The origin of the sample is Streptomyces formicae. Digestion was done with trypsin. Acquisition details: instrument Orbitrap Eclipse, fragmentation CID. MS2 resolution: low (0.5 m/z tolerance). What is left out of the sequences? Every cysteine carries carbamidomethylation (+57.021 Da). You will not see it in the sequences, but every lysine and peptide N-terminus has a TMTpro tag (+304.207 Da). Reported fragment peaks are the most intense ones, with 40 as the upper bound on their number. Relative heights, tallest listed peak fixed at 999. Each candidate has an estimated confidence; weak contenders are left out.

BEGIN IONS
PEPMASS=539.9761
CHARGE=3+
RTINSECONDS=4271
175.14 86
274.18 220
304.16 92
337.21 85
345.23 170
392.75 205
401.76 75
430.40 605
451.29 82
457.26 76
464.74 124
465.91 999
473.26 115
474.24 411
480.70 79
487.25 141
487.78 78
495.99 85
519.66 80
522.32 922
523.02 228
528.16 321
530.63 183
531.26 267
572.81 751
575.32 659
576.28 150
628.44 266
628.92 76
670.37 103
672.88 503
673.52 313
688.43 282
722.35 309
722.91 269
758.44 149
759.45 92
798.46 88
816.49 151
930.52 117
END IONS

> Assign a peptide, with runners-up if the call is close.
GPLTEGALTEAVR, very high, 99%

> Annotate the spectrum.
* 465.91 = b7^2
* 522.32 = b8^2
* 572.81 = b9^2
* 575.32 = y5
* 430.40 = b6^2
* 672.88 = b11^2
* 474.24 = y4
* 722.35 = b12^2
* 688.43 = y6
* 628.44 = b10-18^2
* 274.18 = y2
* 345.23 = y3
* 816.49 = y8
* 576.28 = y5+i
* 930.52 = b7
* 473.26 = y9^2
* 670.37 = y6-18
* 798.46 = y8-18
* 175.14 = y1
* 337.21 = b4^2
* 401.76 = b5^2